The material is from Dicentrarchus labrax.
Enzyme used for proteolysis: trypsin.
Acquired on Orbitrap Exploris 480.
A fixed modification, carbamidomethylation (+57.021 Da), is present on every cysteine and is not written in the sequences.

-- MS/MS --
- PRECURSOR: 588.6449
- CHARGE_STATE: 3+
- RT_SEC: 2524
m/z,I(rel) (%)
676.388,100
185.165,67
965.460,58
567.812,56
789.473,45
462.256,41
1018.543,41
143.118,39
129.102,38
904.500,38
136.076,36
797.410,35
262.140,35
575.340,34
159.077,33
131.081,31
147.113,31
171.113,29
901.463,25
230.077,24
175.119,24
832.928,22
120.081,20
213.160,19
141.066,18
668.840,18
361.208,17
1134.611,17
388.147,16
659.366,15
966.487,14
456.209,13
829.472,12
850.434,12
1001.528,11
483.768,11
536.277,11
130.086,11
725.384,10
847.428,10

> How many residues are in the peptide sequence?
Residue count: 16.

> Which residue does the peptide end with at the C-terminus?
Arginine, written R.

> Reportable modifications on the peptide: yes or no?
No reportable modification.

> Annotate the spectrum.
  567.812 y(9)++
  143.118 a(2)
  797.410 y(14)++
  171.113 b(2)
  175.119 y(1)
  832.928 y(15)++
  120.081 imm F
  668.840 y(11)++
  1134.611 y(9)
  829.472 y(6)
  483.768 y(7)++
  725.384 y(12)++

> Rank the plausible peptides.
VAGSLSDPAHLEHFKR (prob. 99%)

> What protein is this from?
Apolipoprotein M (A0A8C4EC96), residues 55 to 70.

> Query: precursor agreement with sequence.
With a calculated m/z of 588.6444, the error comes to +0.8 ppm.

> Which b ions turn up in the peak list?
b2.